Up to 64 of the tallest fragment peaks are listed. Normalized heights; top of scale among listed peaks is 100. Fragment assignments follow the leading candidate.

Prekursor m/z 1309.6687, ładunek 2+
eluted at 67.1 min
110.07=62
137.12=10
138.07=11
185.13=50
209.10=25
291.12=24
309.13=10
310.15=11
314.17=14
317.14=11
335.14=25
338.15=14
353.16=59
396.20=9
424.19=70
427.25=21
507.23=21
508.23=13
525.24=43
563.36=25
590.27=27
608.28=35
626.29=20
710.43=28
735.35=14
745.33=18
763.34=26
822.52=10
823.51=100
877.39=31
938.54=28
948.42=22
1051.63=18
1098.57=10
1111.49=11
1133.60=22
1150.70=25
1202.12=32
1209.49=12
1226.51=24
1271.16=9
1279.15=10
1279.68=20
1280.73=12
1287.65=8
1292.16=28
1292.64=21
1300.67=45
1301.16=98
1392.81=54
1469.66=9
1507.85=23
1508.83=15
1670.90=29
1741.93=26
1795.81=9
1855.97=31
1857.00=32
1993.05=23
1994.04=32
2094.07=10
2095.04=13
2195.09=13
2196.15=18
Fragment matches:
mz,ion
185.13,y1 +R(+10)
314.17,y2 +E
427.25,y3 +I
563.36,y4 +K(+8)
710.43,y5 +F
823.51,y6 +I
938.54,y7 +D
1051.63,y8 +I
1150.70,y9 +V
1392.81,y11 +LE
1507.85,y12 +D
1670.90,y13 +Y
1741.93,y14 +A
1855.97,y15 +N
1993.05,y16 +H
2094.07,y17 +T
1133.60,y19²⁺ +AT
1202.12,y20²⁺ +H
353.16,b3 +NTH
424.19,b4 +A
525.24,b5 +T
626.29,b6 +T
763.34,b7 +H
877.39,b8 +N
948.42,b9 +A
1111.49,b10 +Y
1226.51,b11 +D
1795.81,b16
335.14,b3-H2O
507.23,b5-H2O
608.28,b6-H2O
745.33,b7-H2O
1209.49,b11-NH3
396.20,a4
735.35,a7
1300.67,p-H2O²⁺
1301.16,p-NH3²⁺
209.10,int(HA)
310.15,int(THA)
110.07,immonium H
1994.04,y16 M+1
Assignment: NTHATTHNAYDLEVIDIFK(+8)IER(+10)
Probability correct: 99%
Other possibilities: none close
Mods: a heavy SILAC label on K19 and a heavy SILAC label on R22
Elemental formula: C103[13C]12H178N26[15N]6O37
Theoretical neutral mass: 2617.3255 Da
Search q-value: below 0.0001
Source protein: Poly [ADP-ribose] polymerase 1 (PARP1, P09874)
Position in protein: 820-841
Organism: Homo sapiens

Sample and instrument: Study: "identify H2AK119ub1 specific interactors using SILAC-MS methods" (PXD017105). The material is from Homo sapiens. Sample conditions: strain: HEK293T; material: nuclear extract pull-down; extract: mononucleosome pull-down, in-gel digest; bait: H2AK119ub1 mononucleosome and unmodified H2A mononucleosome mixed. Proteins were digested with trypsin. Instrument: Q Exactive, HCD.